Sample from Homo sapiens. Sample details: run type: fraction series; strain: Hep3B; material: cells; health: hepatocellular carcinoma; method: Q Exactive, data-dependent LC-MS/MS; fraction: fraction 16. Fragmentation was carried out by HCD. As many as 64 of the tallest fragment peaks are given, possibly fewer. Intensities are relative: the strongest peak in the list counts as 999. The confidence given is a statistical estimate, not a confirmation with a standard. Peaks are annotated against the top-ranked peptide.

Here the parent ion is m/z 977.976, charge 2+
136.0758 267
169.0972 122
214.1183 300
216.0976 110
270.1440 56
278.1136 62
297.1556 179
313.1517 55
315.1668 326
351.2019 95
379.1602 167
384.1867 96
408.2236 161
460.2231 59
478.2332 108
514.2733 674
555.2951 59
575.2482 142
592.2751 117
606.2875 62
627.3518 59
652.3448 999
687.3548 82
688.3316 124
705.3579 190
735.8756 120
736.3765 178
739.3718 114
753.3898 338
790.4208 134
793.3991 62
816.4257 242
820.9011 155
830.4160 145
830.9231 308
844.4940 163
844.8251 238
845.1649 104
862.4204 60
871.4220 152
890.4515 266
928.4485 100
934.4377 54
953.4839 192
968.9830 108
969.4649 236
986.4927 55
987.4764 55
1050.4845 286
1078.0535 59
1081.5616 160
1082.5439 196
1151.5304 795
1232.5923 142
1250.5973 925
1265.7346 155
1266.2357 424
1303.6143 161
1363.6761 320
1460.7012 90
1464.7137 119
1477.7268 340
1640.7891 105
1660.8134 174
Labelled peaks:
- 136.0758: imm. Y
- 214.1183: b2
- 216.0976: internal-NT
- 278.1136: internal-YN
- 297.1556: b3-H2O
- 315.1668: b3
- 351.2019: y3
- 379.1602: internal-NTY
- 408.2236: y4
- 460.2231: b4-H2O
- 478.2332: b4
- 555.2951: y5
- 575.2482: b5-NH3
- 592.2751: b5
- 652.3448: y6
- 687.3548: b6-H2O
- 688.3316: b6-NH3
- 705.3579: b6
- 736.3765: y7-NH3
- 739.3718: y13^2
- 753.3898: y7
- 820.9011: y14^2
- 862.4204: y15-H2O^2
- 871.4220: y15^2
- 890.4515: y8
- 928.4485: y16^2
- 968.9830: parent-H2O^2
- 969.4649: parent-NH3^2
- 1050.4845: y9
- 1151.5304: y10
- 1232.5923: y11-H2O
- 1250.5973: y11
- 1303.6143: b11
- 1363.6761: y12
- 1460.7012: y13-NH3
- 1477.7268: y13
- 1640.7891: y14
Interpretation: VNTYNIVTC[Carbamidomethyl]HTPFGGFK
Confidence: very strong, 99%
Calculated mass: 1953.9407 Da | Intensity explained: 66% | Protein: Aldehyde dehydrogenase X, mitochondrial (ALDH1B1, P30837) | Protein positions: 470-486 | Organism: Homo sapiens | Observed mass: 1953.937 Da